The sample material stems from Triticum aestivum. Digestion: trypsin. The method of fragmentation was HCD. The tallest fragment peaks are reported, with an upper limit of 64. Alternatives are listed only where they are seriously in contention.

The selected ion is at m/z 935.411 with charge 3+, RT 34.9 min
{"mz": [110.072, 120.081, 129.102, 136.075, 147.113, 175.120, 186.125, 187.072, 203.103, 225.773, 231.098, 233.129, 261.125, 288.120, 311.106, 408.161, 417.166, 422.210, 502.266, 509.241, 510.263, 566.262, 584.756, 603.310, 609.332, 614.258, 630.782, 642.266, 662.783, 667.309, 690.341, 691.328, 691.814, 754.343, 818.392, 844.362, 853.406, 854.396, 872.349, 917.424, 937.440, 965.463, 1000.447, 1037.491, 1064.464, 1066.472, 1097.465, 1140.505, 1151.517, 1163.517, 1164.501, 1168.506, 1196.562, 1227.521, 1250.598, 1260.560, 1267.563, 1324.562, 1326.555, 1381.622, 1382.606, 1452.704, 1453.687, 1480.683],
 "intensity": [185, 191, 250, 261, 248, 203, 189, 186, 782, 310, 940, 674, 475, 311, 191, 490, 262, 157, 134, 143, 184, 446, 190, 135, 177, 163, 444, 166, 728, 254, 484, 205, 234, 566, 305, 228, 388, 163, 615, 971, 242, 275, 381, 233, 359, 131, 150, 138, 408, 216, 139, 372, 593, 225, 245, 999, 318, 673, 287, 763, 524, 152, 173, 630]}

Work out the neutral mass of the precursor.
Using (m/z − 1.00728) × 3, the mass is 2803.211 Da.

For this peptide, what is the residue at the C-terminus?
Lysine, written K.

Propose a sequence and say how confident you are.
{"TEGEFGGGHPAGAVNVPYM[Oxidation]YSTGSGM[Oxidation]AK": "99%"}

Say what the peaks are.
y12-CH4SO = 1260.560, b2 = 231.098, a2 = 203.103, b15 = 1381.622, y12(2+) = 662.783, PY-CO internal = 233.129, y12 = 1324.562, b16 = 1480.683, b9 = 872.349, y8 = 754.343, PYM[Oxidation] internal = 408.161, y8-CH4SO = 690.341, PY internal = 261.125, y6 = 566.262, y12-CH4SO(2+) = 630.782, y9-CH4SO = 853.406, y10-CH4SO = 1000.447, b13 = 1168.506, b14 = 1267.563, b3 = 288.120, b4 = 417.166, immonium Y = 136.075, y7 = 667.309, y1-H2O = 129.102, y1 = 147.113, a9 = 844.362, y11 = 1227.521, immonium F = 120.081, YM[Oxidation] internal = 311.106, b13(2+) = 584.756, EG internal = 187.072, immonium H = 110.072, y16(2+) = 854.396, y11(2+) = 614.258, y4 = 422.210, b12 = 1097.465, y5 = 509.241, a13 = 1140.505, y7-CH4SO = 603.310, y6-CH4SO = 502.266

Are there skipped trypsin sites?
No.

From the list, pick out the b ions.
b2, b3, b4, b9, b12, b13, b14, b15 and b16.

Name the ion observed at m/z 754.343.
Ion: y8. m/z: 754.343. Corresponds to the last 8 residues (STGSGMAK), charge 1+.

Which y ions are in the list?
y1, y4, y5, y6, y7, y8, y11, y12 and y16.